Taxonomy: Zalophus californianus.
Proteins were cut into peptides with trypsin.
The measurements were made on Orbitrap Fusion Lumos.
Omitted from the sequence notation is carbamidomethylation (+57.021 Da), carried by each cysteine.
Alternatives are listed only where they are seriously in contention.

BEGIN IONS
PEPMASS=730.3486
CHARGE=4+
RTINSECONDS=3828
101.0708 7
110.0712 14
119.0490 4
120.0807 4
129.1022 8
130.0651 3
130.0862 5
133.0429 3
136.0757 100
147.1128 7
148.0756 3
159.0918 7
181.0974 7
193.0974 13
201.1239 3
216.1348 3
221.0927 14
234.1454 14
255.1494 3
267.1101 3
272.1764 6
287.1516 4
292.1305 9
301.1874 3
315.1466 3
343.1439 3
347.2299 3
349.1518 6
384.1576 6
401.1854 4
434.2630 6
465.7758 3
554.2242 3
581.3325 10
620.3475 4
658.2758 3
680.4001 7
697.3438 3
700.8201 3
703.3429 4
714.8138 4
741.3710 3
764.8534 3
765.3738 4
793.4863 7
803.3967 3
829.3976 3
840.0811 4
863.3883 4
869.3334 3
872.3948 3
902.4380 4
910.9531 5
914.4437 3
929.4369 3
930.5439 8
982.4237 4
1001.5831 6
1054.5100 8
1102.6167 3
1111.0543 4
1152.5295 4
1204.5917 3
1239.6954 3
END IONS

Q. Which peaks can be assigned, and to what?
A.
- Imm-Y, 136.0757
- Imm-H, 110.0712
- y2, 234.1454
- b2, 221.0927
- a2, 193.0974
- y5, 581.3325
- internal YQ, 292.1305
- y1-H2O, 129.1022
- y19²⁺, 1054.5100
- y8, 930.5439
- y6, 680.4001
- y7, 793.4863
- y1, 147.1128
- Imm-W, 159.0918
- Imm-Q, 101.0708
- b3, 384.1576
- y4, 434.2630
- internal GYQ, 349.1518
- y9, 1001.5831
- y16²⁺, 910.9531
- y1-NH3, 130.0862
- y16-NH3²⁺, 902.4380
- y19³⁺, 703.3429
- Imm-F, 120.0807
- y11²⁺, 620.3475
- y20²⁺, 1111.0543
- internal QW-CO, 287.1516
- y8²⁺, 465.7758
- y2-H2O, 216.1348
- internal EH, 267.1101
- internal QW, 315.1466
- internal LS, 201.1239
- y3, 347.2299
- y11, 1239.6954

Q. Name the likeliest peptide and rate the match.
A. YGYQWLSAEHEEADHTAHLVFSLSK (firm)

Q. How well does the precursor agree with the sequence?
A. Using the theoretical m/z of 730.3491, one obtains an error of -0.6 ppm.

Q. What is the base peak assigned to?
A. It is Imm-Y at m/z 136.0757: the immonium ion of tyrosine.